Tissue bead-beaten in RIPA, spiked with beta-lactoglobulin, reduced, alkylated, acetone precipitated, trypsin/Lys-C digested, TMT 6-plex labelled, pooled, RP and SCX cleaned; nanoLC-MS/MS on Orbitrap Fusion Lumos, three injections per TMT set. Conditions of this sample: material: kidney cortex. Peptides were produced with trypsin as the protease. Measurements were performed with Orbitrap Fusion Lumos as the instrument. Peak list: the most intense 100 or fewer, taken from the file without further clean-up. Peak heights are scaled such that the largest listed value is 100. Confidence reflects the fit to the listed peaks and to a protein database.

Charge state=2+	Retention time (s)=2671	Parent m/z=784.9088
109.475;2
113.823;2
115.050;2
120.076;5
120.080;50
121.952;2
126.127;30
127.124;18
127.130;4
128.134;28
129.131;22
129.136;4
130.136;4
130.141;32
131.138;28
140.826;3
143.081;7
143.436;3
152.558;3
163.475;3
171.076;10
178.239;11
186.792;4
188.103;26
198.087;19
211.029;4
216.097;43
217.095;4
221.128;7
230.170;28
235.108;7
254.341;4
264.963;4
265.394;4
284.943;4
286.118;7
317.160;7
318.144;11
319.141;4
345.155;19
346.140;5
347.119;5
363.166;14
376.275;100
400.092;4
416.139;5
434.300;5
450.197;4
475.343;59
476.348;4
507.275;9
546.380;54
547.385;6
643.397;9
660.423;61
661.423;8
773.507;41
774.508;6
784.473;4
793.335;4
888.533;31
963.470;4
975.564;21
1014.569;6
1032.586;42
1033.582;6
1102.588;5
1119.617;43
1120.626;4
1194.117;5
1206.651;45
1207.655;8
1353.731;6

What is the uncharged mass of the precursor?
Mass (neutral) 1567.803 Da, computed as (m/z − 1.00728) × 2.

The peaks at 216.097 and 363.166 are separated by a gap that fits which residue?
Measured gap 147.069 versus residue mass 147.068: a match to phenylalanine (F).

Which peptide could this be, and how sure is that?
NTFSSGSDLNAVK[TMT6plex] (prob. 99%)

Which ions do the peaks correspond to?
376.275 y_1 | 475.343 y_2 | 546.380 y_3 | 660.423 y_4 | 773.507 y_5 | 888.533 y_6 | 975.564 y_7 | 1032.586 y_8 | 1119.617 y_9 | 1206.651 y_10 | 1353.731 y_11 | 216.097 b_2 | 363.166 b_3 | 450.197 b_4 | 643.397 y_4-NH3 | 1014.569 y_8-H2O | 1102.588 y_9-NH3 | 198.087 b_2-H2O | 345.155 b_3-H2O | 346.140 b_3-NH3 | 188.103 a_2 | 217.095 internal-FS-H2O | 235.108 internal-FS | 347.119 internal-SGSD | 120.080 imm. F | 230.170 cleaved tag | 126.127 tag reporter | 127.124 tag reporter | 127.130 tag reporter | 128.134 tag reporter | 129.131 tag reporter | 129.136 tag reporter | 130.136 tag reporter | 130.141 tag reporter | 131.138 tag reporter | 476.348 y_2 isotope | 547.385 y_3 isotope | 661.423 y_4 isotope | 774.508 y_5 isotope | 1033.582 y_8 isotope | 1120.626 y_9 isotope | 1207.655 y_10 isotope